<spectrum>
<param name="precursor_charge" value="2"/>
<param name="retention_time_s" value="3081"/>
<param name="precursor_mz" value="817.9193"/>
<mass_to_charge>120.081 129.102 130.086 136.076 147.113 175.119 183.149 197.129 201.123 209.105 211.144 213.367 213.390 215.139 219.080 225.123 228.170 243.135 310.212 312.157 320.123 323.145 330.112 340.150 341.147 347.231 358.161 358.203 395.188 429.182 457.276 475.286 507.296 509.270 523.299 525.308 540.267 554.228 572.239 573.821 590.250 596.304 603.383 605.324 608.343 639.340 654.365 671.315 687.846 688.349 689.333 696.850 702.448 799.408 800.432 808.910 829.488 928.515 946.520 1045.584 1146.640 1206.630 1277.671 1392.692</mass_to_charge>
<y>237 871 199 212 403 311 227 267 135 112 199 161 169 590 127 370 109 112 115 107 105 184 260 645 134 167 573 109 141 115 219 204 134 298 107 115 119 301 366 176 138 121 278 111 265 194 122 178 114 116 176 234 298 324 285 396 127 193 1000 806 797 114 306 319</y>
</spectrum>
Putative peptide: ELDMTVEDVKQSLK [very high]
Calculated monoisotopic mass: 1633.8233 Da
Bond coverage: 10 of 13
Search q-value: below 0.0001
Protein: RNA polymerase subunit sigma (CJ263_13710, A0A223V6Y7)
Location: 161-174
Measured neutral mass: 1633.824 Da
Peaks accounted for:
129.102  y(1)-H2O
130.086  y(1)-NH3
147.113  y(1)
201.123  TV internal
215.139  a(2)
225.123  b(2)-H2O
228.170  VK internal
243.135  b(2)
340.150  b(3)-H2O
347.231  y(3)
358.161  b(3)
457.276  y(4)-H2O
475.286  y(4)
523.299  y(9)²⁺
572.239  b(5)-H2O
573.821  y(10)²⁺
590.250  b(5)
603.383  y(5)
639.340  y(11)²⁺
671.315  b(6)-H2O
687.846  y(12)-H2O²⁺
688.349  y(12)-NH3²⁺
696.850  y(12)²⁺
702.448  y(6)
808.910  p-H2O²⁺
928.515  y(8)-H2O
946.520  y(8)
1045.584  y(9)
1146.640  y(10)
1277.671  y(11)
1392.692  y(12)

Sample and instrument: The sample under study is from Maribacter sp. MAR_2009_72. Experimental condition: strain: MAR_2009_72 (DSM 29384); material: cells; medium: HaHa_100V with 0.3 g/L casamino acids; treatment: galactose; dose: 2 g/L; time: harvest at OD600 0.25. Proteolysis: trypsin. Recorded with HCD fragmentation (instrument: Q Exactive HF).